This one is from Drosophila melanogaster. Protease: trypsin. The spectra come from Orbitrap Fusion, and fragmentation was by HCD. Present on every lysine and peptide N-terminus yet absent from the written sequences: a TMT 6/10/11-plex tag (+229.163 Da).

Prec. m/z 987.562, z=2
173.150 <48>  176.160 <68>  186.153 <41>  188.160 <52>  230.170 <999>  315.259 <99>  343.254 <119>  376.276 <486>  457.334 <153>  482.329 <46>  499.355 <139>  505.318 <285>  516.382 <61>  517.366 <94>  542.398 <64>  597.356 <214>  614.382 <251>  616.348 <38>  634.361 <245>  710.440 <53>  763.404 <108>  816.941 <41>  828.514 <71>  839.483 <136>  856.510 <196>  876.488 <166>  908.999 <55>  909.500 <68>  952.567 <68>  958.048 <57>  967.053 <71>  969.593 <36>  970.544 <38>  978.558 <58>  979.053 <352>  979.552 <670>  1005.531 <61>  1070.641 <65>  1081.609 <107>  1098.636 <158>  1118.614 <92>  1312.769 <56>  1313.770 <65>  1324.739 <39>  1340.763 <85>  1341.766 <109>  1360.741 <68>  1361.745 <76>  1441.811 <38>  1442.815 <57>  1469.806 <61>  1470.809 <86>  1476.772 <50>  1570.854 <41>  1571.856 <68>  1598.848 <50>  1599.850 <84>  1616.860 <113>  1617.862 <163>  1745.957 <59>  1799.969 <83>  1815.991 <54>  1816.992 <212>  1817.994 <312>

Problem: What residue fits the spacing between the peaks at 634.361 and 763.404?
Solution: The distance between the peaks is 129.043, which fits the residue mass of glutamate (E), 129.043.

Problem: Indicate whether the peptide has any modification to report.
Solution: The answer is no.

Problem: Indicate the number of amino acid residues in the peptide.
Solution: 12 residues in total.

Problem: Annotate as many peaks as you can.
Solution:
y1 376.276
y2 505.318
y3 634.361
y4 763.404
y5 876.488
y6 1005.531
y7 1118.614
y9 1360.741
b1 343.254
b2 499.355
b3 614.382
b5 856.510
b6 969.593
b7 1098.636
b9 1340.763
b10 1469.806
b11 1598.848
y3-H2O 616.348
b2-NH3 482.329
b3-NH3 597.356
b4-NH3 710.440
b5-NH3 839.483
b6-NH3 952.567
b7-NH3 1081.609
a1 315.259
a5 828.514
a7 1070.641
a9 1312.769
a10 1441.811
a11 1570.854
parent-H2O²⁺ 978.558
parent-NH3²⁺ 979.053
cleaved tag 230.170
parent-NH3²⁺ isotope 979.552
a9 isotope 1313.770
b9 isotope 1341.766
y9 isotope 1361.745
a10 isotope 1442.815
b10 isotope 1470.809
a11 isotope 1571.856
b11 isotope 1599.850

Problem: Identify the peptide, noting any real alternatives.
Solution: IRDLELELEEEK
P(correct): 99%